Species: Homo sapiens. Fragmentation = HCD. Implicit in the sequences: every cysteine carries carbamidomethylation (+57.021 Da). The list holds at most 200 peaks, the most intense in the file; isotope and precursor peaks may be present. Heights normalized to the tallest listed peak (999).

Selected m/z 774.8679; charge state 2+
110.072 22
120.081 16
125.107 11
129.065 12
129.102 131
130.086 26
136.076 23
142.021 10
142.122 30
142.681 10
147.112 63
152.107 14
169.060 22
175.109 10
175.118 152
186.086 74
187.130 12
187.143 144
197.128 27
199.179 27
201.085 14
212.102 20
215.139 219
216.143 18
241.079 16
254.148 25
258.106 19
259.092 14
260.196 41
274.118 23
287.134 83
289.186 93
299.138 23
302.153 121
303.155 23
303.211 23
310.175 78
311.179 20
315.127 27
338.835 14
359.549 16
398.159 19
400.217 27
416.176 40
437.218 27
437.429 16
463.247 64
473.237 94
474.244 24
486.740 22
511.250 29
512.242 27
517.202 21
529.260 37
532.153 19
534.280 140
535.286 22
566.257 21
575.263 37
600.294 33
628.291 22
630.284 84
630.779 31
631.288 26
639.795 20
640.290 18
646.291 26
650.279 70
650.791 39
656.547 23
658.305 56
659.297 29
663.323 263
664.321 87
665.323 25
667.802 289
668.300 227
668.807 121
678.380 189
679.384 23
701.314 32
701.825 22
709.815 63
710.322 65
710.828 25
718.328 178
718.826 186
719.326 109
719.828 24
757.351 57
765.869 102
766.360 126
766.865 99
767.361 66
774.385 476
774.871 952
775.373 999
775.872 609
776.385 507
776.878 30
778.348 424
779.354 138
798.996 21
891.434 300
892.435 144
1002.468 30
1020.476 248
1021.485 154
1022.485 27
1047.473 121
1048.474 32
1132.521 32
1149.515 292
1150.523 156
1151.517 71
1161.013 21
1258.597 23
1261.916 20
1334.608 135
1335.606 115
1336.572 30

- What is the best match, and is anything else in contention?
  {"LTGQEEIDEACKR": "99%"}

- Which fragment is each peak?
  775.373 prec 2+ isotope
774.871 prec 2+
775.872 prec 2+ 2nd isotope
778.348 y6
891.434 y7
1149.515 y9
667.802 y11 2+
663.323 y5
1020.476 y8
668.300 y11 2+ isotope
215.139 b2
718.826 y12 2+ isotope
718.328 y12 2+
1150.523 y9 isotope
1021.485 y8 isotope
175.118 y1
892.435 y7 isotope
187.143 a2
534.280 y4
779.354 y6 isotope
1334.608 y11
766.360 prec-NH3 2+
668.807 y11 2+ 2nd isotope
1335.606 y11 isotope
719.326 y12 2+ 2nd isotope
765.869 prec-H2O 2+
766.865 prec-NH3 2+ isotope
664.321 y5 isotope
630.284 y10-H2O 2+
287.134 internal TGQ
186.086 internal GQ
1151.517 y9 2nd isotope
767.361 prec-NH3 2+ 2nd isotope
710.322 y12-NH3 2+ isotope
463.247 y3
709.815 y12-NH3 2+
658.305 b6
416.176 internal TGQE
575.263 y9 2+
529.260 b5
1002.468 y8-H2O
659.297 y11-NH3 2+
511.250 b5-H2O
315.127 internal GQE
437.218 y7-H2O 2+
400.217 b4
1022.485 y8 2nd isotope
197.128 b2-H2O
646.291 y5-NH3
665.323 y5 2nd isotope
710.828 y12-NH3 2+ 2nd isotope
254.148 b3-H2O
719.828 y12 2+ 3rd isotope
303.211 y2
535.286 y4 isotope
566.257 y9-H2O 2+
258.106 internal QE
216.143 b2 isotope
241.079 internal EE-H2O
259.092 internal EE
201.085 internal EA

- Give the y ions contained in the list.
  y1, y2, y3, y4, y5, y6, y7, y8, y9, y11 and y12.